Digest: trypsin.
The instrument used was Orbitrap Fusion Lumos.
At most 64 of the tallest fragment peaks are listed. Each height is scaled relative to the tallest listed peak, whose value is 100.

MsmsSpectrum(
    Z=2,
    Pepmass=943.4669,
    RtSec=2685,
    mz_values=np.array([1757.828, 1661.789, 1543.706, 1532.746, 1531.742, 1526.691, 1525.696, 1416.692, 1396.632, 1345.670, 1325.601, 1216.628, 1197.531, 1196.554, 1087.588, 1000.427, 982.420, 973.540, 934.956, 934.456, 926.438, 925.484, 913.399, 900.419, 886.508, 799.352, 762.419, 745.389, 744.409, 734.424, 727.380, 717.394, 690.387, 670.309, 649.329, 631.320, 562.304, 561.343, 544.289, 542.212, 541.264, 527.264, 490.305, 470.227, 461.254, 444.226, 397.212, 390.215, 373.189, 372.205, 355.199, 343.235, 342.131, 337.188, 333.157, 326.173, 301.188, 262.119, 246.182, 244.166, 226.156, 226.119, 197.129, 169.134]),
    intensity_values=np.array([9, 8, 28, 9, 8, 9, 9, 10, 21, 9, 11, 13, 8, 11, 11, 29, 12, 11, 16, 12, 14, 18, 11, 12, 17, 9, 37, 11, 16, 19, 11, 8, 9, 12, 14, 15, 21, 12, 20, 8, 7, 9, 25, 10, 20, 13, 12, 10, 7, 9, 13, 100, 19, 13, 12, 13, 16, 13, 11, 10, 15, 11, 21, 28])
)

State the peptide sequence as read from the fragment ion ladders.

The precursor appears at m/z 943.4669 with charge 2+; its neutral mass is 1884.919 Da.

y ladder, starting at 19.018 for water plus a proton, read from the C-terminus:
y2 246.182: +227.164 = a gap, perhaps K + V
y3 343.235: +97.053 = P
y4 490.305: +147.070 = F
y5 561.343: +71.038 = A
y6 690.387: +129.044 = E
y8 886.508: +196.121 = a gap, perhaps P + V
y9 973.540: +87.032 = S
y10 1087.588: +114.048 = N
y11 1216.628: +129.040 = E
y12 1345.670: +129.042 = E
y ion 1531.742: +186.072 = a gap, perhaps W, or A + D, or E + G
y ion 1757.828: +226.086 = a gap, perhaps E + P
MH+ - last y ion: 128.10 = K

The b series is read from the N-terminus and starts from a proton (1.007):
b2 226.156: +225.149 = a gap, perhaps K + P
b3 355.199: +129.043 = E
b4 470.227: +115.028 = D
b5 541.264: +71.037 = A
b6 670.309: +129.045 = E
b7 799.352: +129.043 = E
b8 913.399: +114.047 = N
b9 1000.427: +87.028 = S
b11 1196.554: +196.127 = a gap, perhaps P + V
b12 1325.601: +129.047 = E
b13 1396.632: +71.031 = A
b14 1543.706: +147.074 = F
Remaining mass between the last b ion and MH+ - H2O: 324.21 = an open gap

The complement of y 1757.828 lies 97.05 from b 226.156: P

Reading, N- to C-terminus: KPEDAEENS[gap 196.127]EAFP[gap 227.164] (unresolved stretches are given as masses).

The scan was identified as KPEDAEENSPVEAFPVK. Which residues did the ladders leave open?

196.127: PV, 196.121 by calculation
227.164: VK, 227.163 by calculation
The whole peptide comes to 1884.911 Da, against 1884.919 measured.

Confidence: very strong, 99%
Fragment matches:
mz,ion
169.134,int. PV-CO
197.129,int. PV
226.156,b2+
246.182,y2+
326.173,int. PVE
337.188,b3-H2O+
342.131,int. PED
343.235,y3+
355.199,b3+
397.212,int. PVEA
470.227,b4+
490.305,y4+
541.264,b5+
542.212,int. PEDAE
561.343,y5+
670.309,b6+
690.387,y6+
799.352,b7+
886.508,y8+
913.399,b8+
934.456,p-H2O++
934.956,p-NH3++
973.540,y9+
982.420,b9-H2O+
1000.427,b9+
1087.588,y10+
1196.554,b11+
1216.628,y11+
1325.601,b12+
1345.670,y12+
1396.632,b13+
1525.696,b14-H2O+
1526.691,b14-H2O+ isotope
1531.742,y14+
1532.746,y14+ isotope
1543.706,b14+
1757.828,y16+